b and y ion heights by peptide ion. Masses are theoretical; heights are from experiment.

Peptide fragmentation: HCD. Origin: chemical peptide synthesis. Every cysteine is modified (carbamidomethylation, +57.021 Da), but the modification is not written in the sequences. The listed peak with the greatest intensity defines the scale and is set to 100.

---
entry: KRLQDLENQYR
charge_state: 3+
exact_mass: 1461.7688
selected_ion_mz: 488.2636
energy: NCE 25
moz: [175.119, 233.624, 263.677, 290.646, 321.190, 338.182, 355.167, 377.732, 411.709, 442.253, 466.241, 499.275, 526.346, 563.304, 580.284, 641.373, 644.836, 667.844, 709.326, 754.457, 822.410, 883.500, 937.437]
y: [11, 2, 3, 12, 50, 21, 5, 29, 7, 37, 24, 8, 9, 7, 100, 19, 3, 14, 71, 8, 16, 6, 5]
assignment: ["y1", "y3 2+", "b4 2+", "y4 2+", "b5 2+", "y2", "y5 2+", "b6 2+", "y6 2+", "b7 2+", "y3", "b8 2+", "b4", "b9 2+", "y4", "b5", "b10 2+", "y10 2+", "y5", "b6", "y6", "b7", "y7"]

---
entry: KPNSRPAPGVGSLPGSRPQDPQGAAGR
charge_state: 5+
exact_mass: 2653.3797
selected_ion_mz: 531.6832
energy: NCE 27
moz: [175.119, 214.119, 232.140, 280.151, 303.178, 328.677, 354.533, 374.215, 386.191, 431.236, 450.220, 465.236, 498.746, 531.296, 553.641, 559.295, 574.812, 585.992, 628.678, 648.824, 656.347, 667.020, 697.350, 771.374, 829.958, 899.433, 996.486]
y: [2, 17, 4, 1, 7, 87, 1, 5, 12, 41, 2, 1, 63, 29, 13, 14, 2, 2, 1, 1, 100, 3, 3, 27, 22, 5, 4]
assignment: ["y1", "b4 2+", "y2", "y6 2+", "y3", "y7 2+", "b11 3+", "y4", "y8 2+", "y5", "y9 2+", "y14 3+", "y10 2+", "b11 2+", "b17 3+", "y6", "b12 2+", "b18 3+", "b19 3+", "y13 2+", "y7", "b20 3+", "y14 2+", "y8", "b17 2+", "y9", "y10"]

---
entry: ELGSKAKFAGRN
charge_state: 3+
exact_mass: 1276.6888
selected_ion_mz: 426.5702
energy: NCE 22
moz: [133.061, 243.134, 282.648, 346.183, 346.696, 382.214, 417.220, 431.245, 446.262, 466.764, 489.778, 518.288, 564.289, 573.325, 574.830, 692.384, 714.414, 763.421]
y: [1, 8, 13, 10, 1, 3, 22, 1, 4, 1, 3, 100, 13, 1, 9, 1, 2, 1]
assignment: ["y1", "b2", "y5 2+", "y3", "y6 2+", "y7 2+", "y4", "b8 2+", "y8 2+", "b9 2+", "y9 2+", "y10 2+", "y5", "b11 2+", "y11 2+", "y6", "b7", "y7"]

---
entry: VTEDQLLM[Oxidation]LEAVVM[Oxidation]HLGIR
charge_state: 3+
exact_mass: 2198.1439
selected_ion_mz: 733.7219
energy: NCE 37
moz: [175.119, 201.123, 345.224, 421.239, 458.309, 595.367, 742.403, 841.471, 940.540, 1011.577, 1140.619, 1253.703]
y: [58, 91, 63, 21, 46, 81, 56, 100, 67, 95, 75, 38]
assignment: ["y1", "b2", "y3", "y7 2+", "y4", "y5", "y6", "y7", "y8", "y9", "y10", "y11"]